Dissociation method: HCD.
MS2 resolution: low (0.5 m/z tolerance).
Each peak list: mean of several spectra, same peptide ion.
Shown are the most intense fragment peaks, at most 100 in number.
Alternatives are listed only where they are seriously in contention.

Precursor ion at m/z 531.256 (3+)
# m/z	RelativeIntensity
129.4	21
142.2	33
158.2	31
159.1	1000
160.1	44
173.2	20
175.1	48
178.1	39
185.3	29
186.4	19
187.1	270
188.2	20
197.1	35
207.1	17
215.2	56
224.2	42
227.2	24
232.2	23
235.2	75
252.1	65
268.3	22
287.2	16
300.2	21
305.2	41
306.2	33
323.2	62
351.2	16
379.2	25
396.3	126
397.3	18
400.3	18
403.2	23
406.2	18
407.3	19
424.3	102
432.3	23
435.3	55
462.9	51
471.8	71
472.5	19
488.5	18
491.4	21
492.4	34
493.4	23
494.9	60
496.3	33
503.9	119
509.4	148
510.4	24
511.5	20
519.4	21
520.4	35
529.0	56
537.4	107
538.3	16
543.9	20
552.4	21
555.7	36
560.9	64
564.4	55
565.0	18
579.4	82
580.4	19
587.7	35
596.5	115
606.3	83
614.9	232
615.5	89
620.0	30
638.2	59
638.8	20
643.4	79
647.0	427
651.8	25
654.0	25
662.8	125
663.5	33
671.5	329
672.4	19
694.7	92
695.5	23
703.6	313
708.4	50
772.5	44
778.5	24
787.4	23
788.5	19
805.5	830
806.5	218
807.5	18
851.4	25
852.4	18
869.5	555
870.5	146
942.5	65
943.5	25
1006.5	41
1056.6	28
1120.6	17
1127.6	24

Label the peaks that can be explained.
y1 175.1; y4 496.3; y5 643.4; y6 772.5; y7 869.5; y7++ 435.3; y8 1006.5; y8++ 503.9; y9 1120.6; y9++ 560.9; y10++ 596.5; y11++ 647.0; y12++ 703.6; b2 187.1; b3 300.2; y2-NH3 305.2; y12-H2O++ 694.7; a2 159.1; y7 isotope 870.5

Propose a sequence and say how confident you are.
1. SVITANHPEFSSM(+15.99)R, 0.99

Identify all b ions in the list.
b2 and b3.

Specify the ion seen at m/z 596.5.
The peak at m/z 596.5 comes from y10++, that is, the last 10 residues (ANHPEFSSMR), charge 2+.